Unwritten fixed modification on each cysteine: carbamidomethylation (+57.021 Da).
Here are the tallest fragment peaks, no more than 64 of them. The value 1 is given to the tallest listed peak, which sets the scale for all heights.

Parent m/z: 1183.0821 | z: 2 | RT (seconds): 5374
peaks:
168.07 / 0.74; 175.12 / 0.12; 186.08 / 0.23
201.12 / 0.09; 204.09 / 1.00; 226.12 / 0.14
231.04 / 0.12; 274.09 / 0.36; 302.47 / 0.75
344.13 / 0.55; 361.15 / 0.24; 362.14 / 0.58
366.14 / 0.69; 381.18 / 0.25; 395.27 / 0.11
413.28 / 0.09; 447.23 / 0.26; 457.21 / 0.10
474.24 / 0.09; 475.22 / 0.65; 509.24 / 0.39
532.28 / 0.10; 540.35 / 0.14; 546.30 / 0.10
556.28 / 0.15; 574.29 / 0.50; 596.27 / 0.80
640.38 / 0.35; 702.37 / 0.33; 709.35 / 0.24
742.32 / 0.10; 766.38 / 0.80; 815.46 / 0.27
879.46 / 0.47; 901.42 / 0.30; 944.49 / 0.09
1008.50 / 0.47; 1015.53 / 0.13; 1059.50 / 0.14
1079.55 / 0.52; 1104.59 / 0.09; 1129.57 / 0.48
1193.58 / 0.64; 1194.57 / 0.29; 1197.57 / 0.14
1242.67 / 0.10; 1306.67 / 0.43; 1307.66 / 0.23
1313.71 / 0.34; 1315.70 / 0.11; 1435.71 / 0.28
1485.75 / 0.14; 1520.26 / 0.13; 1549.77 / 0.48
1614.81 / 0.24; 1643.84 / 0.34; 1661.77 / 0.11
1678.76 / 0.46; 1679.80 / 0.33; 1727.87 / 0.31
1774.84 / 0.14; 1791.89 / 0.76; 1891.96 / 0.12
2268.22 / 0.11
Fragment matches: none
Possible sequences: no reliable match
Neutral mass: 2364.150 Da

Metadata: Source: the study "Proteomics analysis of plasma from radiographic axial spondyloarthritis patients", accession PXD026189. Taxon: Homo sapiens. Sample conditions: material: depleted plasma; time: baseline; treatment: none (pre-treatment); clinical group: axial spondyloarthritis, non-responder. Proteins were digested with trypsin. Instrument | Q Exactive HF.